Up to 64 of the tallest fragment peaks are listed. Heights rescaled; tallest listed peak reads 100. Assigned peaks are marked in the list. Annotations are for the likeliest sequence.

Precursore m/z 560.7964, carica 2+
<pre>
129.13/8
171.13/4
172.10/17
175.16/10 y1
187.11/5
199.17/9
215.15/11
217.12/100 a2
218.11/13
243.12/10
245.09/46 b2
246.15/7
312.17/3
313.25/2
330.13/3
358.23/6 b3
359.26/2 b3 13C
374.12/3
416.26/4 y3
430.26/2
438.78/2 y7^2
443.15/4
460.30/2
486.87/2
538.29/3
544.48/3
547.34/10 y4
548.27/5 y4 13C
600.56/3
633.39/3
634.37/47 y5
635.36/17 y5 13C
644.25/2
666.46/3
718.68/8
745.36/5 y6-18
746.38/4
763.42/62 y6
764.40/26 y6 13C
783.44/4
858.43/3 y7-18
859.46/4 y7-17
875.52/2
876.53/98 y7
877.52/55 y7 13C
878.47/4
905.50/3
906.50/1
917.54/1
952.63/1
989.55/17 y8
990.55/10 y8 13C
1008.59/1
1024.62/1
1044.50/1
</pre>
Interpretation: MLLESMQIR - high
PTMs: none
Error: +0.2 ppm
Species: Mus musculus

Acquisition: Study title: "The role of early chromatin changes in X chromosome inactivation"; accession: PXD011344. Material from Mus musculus was analysed. Conditions of this sample: strain: TX1072 female embryonic stem cell line or derived clone; material: embryonic stem cell nuclear extract; extract: anti-FLAG immunoprecipitation, on-bead digest. Peptides were produced with trypsin as the protease. Fragmentation by HCD; spectra measured on Orbitrap Fusion. MS2 resolution: low (0.5 m/z tolerance).